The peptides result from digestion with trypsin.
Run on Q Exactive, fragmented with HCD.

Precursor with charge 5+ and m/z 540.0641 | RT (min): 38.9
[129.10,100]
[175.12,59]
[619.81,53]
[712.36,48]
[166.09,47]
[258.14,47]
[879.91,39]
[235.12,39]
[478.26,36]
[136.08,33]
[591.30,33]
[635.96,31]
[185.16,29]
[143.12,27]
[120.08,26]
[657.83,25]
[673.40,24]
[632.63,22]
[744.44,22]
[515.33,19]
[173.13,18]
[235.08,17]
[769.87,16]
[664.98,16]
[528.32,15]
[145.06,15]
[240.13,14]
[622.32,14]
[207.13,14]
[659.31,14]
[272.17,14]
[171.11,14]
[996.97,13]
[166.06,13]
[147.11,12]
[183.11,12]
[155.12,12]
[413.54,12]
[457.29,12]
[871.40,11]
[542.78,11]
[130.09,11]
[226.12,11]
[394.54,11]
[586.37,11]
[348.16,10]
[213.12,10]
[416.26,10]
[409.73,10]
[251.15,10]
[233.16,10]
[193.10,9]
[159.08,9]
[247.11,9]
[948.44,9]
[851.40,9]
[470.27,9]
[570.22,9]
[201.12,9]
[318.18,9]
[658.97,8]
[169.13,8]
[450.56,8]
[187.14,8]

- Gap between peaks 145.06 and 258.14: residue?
  Subtraction gives 113.08, which matches the residue mass of leucine or isoleucine (L/I) (113.08).

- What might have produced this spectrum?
  SGLVM(+15.99)SLPHGYDGQGPEHSSARIER, confident, 99%

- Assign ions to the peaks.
  136.08 immonium Y; 143.12 internal GL-CO; 145.06 b(2); 159.08 internal SA; 171.11 internal GL; 173.13 internal SL-CO; 175.12 y(1); 183.11 internal SL-H2O; 201.12 internal SL; 207.13 internal PH-CO; 235.08 internal M(+15.99)S; 235.12 internal PH; 240.13 b(3)-H2O; 247.11 internal VM(+15.99); 258.14 b(3); 348.16 internal M(+15.99)SL; 394.54 y(10)^3+; 409.73 y(7)^2+; 413.54 y(11)^3+; 470.27 internal ARIE; 478.26 y(8)^2+; 542.78 y(9)^2+; 591.30 y(10)^2+; 619.81 y(11)^2+; 632.63 y(17)^3+; 664.98 y(18)^3+; 712.36 y(13)^2+; 769.87 y(14)^2+; 851.40 y(15)^2+; 879.91 y(16)^2+; 948.44 y(17)^2+; 996.97 y(18)^2+

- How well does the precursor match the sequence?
  Against the calculated m/z of 540.0627, the error is +2.5 ppm.